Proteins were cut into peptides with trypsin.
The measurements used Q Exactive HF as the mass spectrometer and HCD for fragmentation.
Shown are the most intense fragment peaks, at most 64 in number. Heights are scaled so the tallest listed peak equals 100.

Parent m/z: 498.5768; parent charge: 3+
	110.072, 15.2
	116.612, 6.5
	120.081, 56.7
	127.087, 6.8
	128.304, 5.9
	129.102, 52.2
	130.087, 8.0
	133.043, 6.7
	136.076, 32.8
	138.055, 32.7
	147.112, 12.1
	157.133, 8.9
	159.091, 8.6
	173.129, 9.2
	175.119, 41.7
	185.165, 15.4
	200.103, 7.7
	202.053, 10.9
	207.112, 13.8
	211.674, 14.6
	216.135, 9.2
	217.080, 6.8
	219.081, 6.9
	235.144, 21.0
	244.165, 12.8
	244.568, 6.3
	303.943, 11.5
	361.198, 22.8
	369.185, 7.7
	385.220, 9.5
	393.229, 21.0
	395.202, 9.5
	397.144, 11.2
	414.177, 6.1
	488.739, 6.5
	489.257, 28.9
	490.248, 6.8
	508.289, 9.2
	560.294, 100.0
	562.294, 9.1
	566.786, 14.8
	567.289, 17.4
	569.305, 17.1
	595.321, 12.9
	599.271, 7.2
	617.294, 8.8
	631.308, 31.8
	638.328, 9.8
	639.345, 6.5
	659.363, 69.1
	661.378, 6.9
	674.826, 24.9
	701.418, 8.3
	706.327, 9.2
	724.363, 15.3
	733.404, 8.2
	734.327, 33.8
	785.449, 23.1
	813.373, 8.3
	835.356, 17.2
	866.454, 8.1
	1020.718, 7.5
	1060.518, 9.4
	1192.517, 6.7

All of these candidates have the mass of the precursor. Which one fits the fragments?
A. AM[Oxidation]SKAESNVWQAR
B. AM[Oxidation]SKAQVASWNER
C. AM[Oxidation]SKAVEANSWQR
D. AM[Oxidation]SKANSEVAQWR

Answer: D
Series b and y, matched ions: 7 for A, 4 for B, 5 for C and 10 for D.

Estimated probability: 99%
Explained peaks: imm. W 159.091 | y1 175.119 | b2 219.081 | y2 361.198 | y3 489.257 | y4 560.294 | y11++ 638.328 | y5 659.363 | b7 706.327 | b8 835.356 | y9 1060.518